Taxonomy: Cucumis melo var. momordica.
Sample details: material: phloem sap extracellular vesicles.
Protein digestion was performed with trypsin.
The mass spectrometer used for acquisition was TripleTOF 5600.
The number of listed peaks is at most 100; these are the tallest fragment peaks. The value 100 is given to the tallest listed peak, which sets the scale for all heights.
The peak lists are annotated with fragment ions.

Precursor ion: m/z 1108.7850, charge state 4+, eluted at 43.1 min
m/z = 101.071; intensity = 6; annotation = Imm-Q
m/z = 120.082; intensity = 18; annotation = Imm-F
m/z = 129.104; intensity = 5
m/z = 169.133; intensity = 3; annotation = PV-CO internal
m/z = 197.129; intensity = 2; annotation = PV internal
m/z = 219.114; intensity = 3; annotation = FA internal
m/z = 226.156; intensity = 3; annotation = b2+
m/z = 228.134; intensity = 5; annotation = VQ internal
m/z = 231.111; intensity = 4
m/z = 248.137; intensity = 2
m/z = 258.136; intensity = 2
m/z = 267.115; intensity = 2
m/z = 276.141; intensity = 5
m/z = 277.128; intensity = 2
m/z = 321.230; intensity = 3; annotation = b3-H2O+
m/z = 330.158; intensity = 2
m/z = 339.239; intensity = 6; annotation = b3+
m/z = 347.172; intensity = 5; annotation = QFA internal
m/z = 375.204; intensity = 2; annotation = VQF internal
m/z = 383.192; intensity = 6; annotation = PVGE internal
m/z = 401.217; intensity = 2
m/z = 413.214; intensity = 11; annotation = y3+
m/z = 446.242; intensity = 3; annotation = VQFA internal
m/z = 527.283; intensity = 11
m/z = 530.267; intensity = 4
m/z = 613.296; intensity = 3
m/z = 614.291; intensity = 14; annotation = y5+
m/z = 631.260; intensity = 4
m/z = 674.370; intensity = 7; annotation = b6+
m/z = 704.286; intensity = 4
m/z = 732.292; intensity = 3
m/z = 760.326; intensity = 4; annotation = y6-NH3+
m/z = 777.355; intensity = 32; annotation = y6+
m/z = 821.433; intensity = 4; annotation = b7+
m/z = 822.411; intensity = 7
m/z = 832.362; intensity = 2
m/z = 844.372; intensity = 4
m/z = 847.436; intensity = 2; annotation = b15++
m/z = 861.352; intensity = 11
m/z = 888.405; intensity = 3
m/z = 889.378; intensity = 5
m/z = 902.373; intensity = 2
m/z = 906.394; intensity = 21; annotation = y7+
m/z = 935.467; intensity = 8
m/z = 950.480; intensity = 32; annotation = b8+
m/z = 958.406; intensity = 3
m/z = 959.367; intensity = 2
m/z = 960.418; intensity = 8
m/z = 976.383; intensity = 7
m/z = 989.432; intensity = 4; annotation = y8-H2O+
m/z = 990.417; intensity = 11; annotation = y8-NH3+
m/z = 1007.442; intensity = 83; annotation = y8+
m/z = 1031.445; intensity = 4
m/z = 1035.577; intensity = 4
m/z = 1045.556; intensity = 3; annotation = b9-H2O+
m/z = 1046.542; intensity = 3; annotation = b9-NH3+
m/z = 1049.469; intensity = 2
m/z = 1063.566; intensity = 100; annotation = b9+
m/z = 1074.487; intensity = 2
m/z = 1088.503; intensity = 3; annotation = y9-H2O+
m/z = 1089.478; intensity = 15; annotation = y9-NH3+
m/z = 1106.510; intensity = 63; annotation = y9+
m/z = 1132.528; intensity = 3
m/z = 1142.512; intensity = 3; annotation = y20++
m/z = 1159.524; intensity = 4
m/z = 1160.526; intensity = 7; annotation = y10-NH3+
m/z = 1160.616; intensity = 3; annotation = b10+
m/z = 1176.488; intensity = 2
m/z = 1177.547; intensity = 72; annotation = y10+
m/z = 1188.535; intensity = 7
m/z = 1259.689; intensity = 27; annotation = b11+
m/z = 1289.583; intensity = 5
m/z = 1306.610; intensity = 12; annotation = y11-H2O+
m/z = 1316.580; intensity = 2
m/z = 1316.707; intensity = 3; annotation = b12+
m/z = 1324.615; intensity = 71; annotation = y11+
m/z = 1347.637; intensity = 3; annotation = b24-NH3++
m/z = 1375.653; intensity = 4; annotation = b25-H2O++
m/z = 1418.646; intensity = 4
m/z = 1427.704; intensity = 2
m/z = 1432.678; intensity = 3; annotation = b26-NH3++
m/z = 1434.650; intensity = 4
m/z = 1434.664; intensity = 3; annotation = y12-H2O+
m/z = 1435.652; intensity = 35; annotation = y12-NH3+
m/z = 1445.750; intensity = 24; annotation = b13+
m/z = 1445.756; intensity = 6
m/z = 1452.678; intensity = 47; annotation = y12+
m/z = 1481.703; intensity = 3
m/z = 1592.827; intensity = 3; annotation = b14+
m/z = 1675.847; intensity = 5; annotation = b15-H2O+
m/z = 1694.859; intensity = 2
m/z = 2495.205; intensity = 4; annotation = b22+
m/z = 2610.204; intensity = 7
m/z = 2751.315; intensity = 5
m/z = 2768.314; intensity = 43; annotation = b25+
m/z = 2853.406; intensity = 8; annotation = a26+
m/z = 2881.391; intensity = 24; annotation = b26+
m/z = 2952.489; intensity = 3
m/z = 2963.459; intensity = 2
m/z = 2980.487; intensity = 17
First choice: KPIGMFFELPVGEFTVNNKGC(+57.02)EDTGLVQFAVTEYSNHEK 99%
Modified residues: carbamidomethylation on C21; Error: -1.9 ppm; Measured neutral mass: 4431.111 Da